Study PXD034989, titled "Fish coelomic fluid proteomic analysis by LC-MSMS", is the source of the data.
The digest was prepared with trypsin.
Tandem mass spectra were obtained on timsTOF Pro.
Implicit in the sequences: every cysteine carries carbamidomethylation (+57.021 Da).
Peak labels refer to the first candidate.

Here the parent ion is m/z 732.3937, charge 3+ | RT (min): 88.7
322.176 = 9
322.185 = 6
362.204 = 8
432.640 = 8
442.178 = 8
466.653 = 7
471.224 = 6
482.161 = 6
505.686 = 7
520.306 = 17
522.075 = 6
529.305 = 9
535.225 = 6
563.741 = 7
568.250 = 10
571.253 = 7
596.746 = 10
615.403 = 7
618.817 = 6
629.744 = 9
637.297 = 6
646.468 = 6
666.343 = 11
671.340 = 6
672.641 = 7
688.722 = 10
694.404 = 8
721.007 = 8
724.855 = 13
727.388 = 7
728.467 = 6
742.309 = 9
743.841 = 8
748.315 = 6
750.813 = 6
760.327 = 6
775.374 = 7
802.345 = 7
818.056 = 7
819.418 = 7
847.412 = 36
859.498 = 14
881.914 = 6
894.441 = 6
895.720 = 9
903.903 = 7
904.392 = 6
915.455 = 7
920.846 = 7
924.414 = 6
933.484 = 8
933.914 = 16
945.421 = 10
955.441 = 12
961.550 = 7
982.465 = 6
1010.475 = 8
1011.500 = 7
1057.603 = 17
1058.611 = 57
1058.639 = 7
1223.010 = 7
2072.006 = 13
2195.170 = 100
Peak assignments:
* 728.467 = y6
* 859.498 = y7 +M
* 1057.603 = y9 +PT
* 529.305 = y9++
* 847.412 = b7
* 1010.475 = b8 +Y
* 520.306 = y9-H2O++
* 819.418 = a7
* 2195.170 = prec
Match: RFDLPSMYKPTMLDLVLR
Reliability: very likely
Could also be: none found
Mods: none; Molecular formula: C100H163N25O26S2; Calculated monoisotopic mass: 2194.1643 Da; Cleavages seen: 5 of 17; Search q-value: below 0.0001; Measured neutral mass: 2194.159 Da; Order not fixed by the main ion series: R1-M7, P10-T11, L13-R18